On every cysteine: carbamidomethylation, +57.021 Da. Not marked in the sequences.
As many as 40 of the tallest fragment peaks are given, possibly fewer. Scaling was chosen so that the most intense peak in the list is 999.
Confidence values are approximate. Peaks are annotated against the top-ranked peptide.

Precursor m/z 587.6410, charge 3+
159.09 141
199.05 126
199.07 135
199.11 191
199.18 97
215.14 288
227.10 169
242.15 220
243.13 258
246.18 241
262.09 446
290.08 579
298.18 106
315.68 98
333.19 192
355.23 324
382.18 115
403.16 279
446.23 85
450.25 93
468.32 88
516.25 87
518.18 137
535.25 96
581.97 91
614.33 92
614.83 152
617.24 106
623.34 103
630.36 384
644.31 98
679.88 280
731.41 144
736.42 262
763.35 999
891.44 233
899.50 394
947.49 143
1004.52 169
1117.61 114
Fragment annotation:
- y2 +VK, 246.18
- y4 +CE, 535.25
- y6 +PM, 763.35
- y6++, 382.18
- y7 +K, 891.44
- y7++, 446.23
- y8 +L, 1004.52
- y9 +L, 1117.61
- y10++ +Q, 623.34
- y11++ +L, 679.88
- y12++ +I, 736.42
- b2 +CE, 290.08
- b3 +I, 403.16
- b4 +L, 516.25
- b5 +Q, 644.31
- y10-H2O++, 614.33
- y10-NH3++, 614.83
- a2, 262.09
- p-NH3+++, 581.97
- internal EI-CO, 215.14
- internal LQ, 242.15
- internal EI, 243.13
- internal ILQ, 355.23
- internal ILQL, 468.32
- internal PMCE, 518.18
- internal PMCEV, 617.24
Rank 1: CEILQLLKPMCEVK
Chance of being right: 99%
Runners-up: none close
Modified residues: only the fixed ones | Chemical formula: C76H133N19O22S3 | Theoretical neutral mass: 1759.9035 Da | Bonds covered: 9 of 13 | Source protein: Serine-protein kinase ATM (ATM, Q13315) | Protein positions: 1821-1834 | Precursor neutral mass: 1759.901 Da

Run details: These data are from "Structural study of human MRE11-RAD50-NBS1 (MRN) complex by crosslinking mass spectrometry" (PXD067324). The sample comes from Homo sapiens. enzyme=trypsin. Spectrometer: Orbitrap Exploris 480. Charge deconvolution was applied to those fragments whose charge was readable.